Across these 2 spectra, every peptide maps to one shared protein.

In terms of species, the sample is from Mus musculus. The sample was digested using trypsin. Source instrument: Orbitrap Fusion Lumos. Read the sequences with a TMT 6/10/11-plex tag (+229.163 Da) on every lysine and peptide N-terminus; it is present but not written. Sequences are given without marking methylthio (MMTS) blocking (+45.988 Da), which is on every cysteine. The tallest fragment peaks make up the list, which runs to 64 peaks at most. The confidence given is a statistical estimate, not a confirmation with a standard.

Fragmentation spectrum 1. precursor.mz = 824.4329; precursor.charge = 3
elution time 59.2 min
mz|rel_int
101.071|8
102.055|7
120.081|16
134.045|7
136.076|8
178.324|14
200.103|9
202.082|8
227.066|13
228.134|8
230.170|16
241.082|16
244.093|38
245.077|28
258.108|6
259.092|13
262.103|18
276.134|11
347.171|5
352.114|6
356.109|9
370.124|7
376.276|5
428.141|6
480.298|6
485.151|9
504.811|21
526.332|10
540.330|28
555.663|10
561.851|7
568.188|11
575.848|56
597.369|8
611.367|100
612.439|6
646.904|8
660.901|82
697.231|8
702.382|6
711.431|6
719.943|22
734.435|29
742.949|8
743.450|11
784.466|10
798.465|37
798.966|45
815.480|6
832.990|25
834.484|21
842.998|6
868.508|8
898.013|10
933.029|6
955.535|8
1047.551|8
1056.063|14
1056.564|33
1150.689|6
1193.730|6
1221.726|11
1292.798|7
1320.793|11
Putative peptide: RLLGPQNAAAVFQAQNSDVQD
Estimated confidence: 99%
Also possible: n/a
Marked peaks:
* 101.071 = Imm-Q
* 120.081 = Imm-F
* 134.045 = y1
* 200.103 = int QA
* 202.082 = int NS
* 228.134 = int VQ
* 230.170 = cleaved tag
* 244.093 = y2-H2O
* 245.077 = y2-NH3
* 262.103 = y2
* 276.134 = int FQ
* 347.171 = int FQA
* 504.811 = b7++
* 540.330 = b8++
* 575.848 = b9++
* 611.367 = b10++
* 612.439 = b3
* 660.901 = b11++
* 734.435 = b12++
* 798.465 = b13++
* 798.966 = b13++ isotope
* 898.013 = b15++
* 1047.551 = b18-NH3++
* 1056.063 = b18++
* 1056.564 = b18++ isotope
* 1150.689 = b9
* 1193.730 = a10
* 1221.726 = b10
* 1292.798 = a11
* 1320.793 = b11

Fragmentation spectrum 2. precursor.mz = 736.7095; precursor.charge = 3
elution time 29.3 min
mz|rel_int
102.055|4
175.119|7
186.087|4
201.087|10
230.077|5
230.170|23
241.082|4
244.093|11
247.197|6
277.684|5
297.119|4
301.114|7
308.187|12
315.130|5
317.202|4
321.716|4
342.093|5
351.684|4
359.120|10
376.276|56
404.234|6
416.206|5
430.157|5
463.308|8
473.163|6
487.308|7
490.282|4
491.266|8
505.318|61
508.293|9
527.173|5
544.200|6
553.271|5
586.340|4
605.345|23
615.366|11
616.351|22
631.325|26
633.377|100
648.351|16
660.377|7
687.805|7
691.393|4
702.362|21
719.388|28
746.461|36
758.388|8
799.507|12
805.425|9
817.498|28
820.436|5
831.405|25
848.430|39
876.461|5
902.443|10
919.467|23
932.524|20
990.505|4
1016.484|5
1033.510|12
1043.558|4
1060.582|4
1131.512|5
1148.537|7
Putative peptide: SSSR(+0.98)AEANDQDAIQEK
Estimated confidence: 90%
Also possible: n/a
Marked peaks:
* 102.055 = Imm-E
* 186.087 = int AN
* 201.087 = int AE
* 230.077 = int ND
* 230.170 = cleaved tag
* 244.093 = int DQ
* 297.119 = int EAN-H2O
* 301.114 = int AND
* 308.187 = y3-H2O++
* 315.130 = int EAN
* 317.202 = b1
* 351.684 = b5-NH3++
* 359.120 = int DQD
* 376.276 = y1
* 404.234 = b2
* 416.206 = b6-NH3++
* 430.157 = int EAND
* 473.163 = int NDQD
* 487.308 = y2-H2O
* 491.266 = b3
* 505.318 = y2
* 615.366 = y3-H2O
* 616.351 = y3-NH3
* 631.325 = b4-NH3
* 633.377 = y3
* 648.351 = b4
* 687.805 = b11-NH3++
* 691.393 = a5
* 702.362 = b5-NH3
* 719.388 = b5
* 746.461 = y4
* 817.498 = y5
* 820.436 = a6
* 831.405 = b6-NH3
* 848.430 = b6
* 902.443 = b7-NH3
* 919.467 = b7
* 932.524 = y6
* 1016.484 = b8-NH3
* 1033.510 = b8
* 1043.558 = y7-NH3
* 1060.582 = y7
* 1131.512 = b9-NH3
* 1148.537 = b9

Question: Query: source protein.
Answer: Myotilin (Myot, Q9JIF9).

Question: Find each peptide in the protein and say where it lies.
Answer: RLLGPQNAAAVFQAQNSDVQD (187-207), SSSRAEANDQDAIQEK (229-244).

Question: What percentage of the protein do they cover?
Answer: 37 of 496 residues covered (7%).